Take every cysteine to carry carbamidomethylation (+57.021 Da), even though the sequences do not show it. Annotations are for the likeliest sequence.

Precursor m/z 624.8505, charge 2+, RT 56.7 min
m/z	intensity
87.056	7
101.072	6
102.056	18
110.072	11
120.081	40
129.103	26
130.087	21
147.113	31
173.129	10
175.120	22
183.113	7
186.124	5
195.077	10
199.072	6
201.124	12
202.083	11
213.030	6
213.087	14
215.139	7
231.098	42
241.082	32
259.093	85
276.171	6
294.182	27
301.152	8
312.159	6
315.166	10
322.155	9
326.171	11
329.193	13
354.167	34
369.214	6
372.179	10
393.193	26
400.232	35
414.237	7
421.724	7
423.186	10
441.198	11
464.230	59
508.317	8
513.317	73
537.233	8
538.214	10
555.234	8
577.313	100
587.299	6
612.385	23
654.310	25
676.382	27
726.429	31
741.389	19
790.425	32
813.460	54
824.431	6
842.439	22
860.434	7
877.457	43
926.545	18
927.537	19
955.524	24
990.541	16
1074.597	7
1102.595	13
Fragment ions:
ion	m/z
imm(Q)	101.072
imm(E)	102.056
imm(F)	120.081
y1-H2O+	129.103
y1-NH3+	130.087
y1+	147.113
y2-H2O+	276.171
y2+	294.182
b7++	421.724
y4+	508.317
b6+	741.389
b7-H2O+	824.431
b7+	842.439
b8+	955.524
a9+	1074.597
b9+	1102.595
Proposed peptides: {"VREQIDTLFK": "90%"}
Elemental formula: C56H93N15O17 | Monoisotopic mass: 1247.6874 Da | Precursor mass error: -0.8 ppm | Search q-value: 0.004 | Protein's organism: Homo sapiens | Measured neutral mass: 1247.686 Da | Residues the ladder does not order: V1-D6
Likely co-fragmented peptide: EELSNVLAAM[Oxidation]R, 2+, precursor 624.82. Ions: y1+ 175.120, b2+ 259.093, y2+ 322.155, b3+ 372.179, y3+ 393.193, y4+ 464.230, y5+ 577.313, y6+ 676.382, y7+ 790.425, y8+ 877.457, y9+ 990.541

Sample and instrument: Organism(s): Homo sapiens. Sample details: time: 7 h; method: label-free. Proteins were proteolysed with trypsin. Fragmented using HCD.